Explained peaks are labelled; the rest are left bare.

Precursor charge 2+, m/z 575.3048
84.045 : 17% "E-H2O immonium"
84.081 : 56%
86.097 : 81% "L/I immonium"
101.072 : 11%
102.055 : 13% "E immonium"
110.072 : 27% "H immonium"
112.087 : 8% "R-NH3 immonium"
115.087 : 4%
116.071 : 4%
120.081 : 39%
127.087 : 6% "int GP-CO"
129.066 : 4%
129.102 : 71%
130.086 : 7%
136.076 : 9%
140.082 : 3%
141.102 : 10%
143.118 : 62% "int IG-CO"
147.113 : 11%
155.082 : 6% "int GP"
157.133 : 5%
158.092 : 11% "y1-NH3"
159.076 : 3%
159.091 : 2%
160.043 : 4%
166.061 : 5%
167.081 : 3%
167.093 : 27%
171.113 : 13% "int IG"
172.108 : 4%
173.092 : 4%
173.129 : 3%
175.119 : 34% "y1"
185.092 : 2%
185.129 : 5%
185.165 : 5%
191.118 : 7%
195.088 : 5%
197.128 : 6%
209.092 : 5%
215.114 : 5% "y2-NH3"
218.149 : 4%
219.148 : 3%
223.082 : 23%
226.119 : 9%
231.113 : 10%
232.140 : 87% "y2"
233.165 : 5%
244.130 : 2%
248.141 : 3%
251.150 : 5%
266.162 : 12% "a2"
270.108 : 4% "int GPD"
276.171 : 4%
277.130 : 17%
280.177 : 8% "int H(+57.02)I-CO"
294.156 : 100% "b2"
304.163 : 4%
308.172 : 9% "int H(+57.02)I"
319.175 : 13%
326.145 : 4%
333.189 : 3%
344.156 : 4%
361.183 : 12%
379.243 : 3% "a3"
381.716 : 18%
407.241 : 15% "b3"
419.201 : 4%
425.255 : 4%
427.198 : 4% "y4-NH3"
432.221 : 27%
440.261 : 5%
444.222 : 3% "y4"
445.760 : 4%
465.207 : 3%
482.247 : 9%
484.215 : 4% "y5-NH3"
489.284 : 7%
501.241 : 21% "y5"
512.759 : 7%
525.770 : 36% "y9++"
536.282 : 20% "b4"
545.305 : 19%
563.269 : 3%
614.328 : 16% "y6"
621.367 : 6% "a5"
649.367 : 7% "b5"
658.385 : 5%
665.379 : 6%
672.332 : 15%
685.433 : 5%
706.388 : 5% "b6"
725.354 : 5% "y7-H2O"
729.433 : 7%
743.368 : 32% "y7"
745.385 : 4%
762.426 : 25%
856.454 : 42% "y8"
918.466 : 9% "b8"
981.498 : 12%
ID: VH(+57.02)IEIGPDGR, moderate, 75%; alternatively anything else, very low, 25%
Neutral mass: 1148.595 Da

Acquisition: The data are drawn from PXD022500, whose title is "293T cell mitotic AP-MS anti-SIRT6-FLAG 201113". Sample from Homo sapiens. Sample details: strain: HEK293T; material: cells; treatment: paclitaxel (mitotic arrest); time: mitosis; medium: DMEM with 10% fetal bovine serum; extract: anti-FLAG immunoprecipitation, in-gel digest. The proteins were cleaved with trypsin. Fragmentation by HCD; spectra measured on Q Exactive HF.